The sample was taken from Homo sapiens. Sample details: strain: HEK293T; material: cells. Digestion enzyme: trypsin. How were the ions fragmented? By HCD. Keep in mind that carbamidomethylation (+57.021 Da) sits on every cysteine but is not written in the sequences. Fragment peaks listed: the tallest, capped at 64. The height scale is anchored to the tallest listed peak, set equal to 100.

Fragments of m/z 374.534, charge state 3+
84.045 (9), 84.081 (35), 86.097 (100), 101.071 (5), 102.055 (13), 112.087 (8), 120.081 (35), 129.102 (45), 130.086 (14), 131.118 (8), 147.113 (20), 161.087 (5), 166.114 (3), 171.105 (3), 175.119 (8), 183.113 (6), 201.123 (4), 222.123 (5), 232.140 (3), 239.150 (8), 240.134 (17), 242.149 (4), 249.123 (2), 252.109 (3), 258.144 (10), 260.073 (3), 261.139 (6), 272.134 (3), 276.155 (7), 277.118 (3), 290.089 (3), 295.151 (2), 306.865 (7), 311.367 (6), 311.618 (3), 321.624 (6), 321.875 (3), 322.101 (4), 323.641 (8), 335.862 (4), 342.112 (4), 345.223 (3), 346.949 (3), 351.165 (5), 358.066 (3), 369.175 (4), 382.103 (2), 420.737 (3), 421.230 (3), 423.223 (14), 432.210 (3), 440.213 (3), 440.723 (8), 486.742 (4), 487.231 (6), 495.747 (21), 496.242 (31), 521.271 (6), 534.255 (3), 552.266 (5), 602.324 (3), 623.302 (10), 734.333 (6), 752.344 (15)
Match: LQKEAEFEK 99%
Taxon: Homo sapiens
Neutral mass: 1120.580 Da
Fragment matches: 147.113 -> y1 +K | 276.155 -> y2 +E | 423.223 -> y3 +F | 552.266 -> y4 +E | 623.302 -> y5 +A | 752.344 -> y6 +E | 440.723 -> y7(2+) +K | 242.149 -> b2 +LQ | 129.102 -> y1-H2O | 130.086 -> y1-NH3 | 258.144 -> y2-H2O | 534.255 -> y4-H2O | 734.333 -> y6-H2O | 432.210 -> y7-NH3(2+) | 495.747 -> y8-H2O(2+) | 496.242 -> y8-NH3(2+) | 249.123 -> internal EF-CO | 277.118 -> internal EF | 84.045 -> Imm-E-H2O | 84.081 -> Imm-K-NH3 | 86.097 -> Imm-L/I | 101.071 -> Imm-Q | 102.055 -> Imm-E | 120.081 -> Imm-F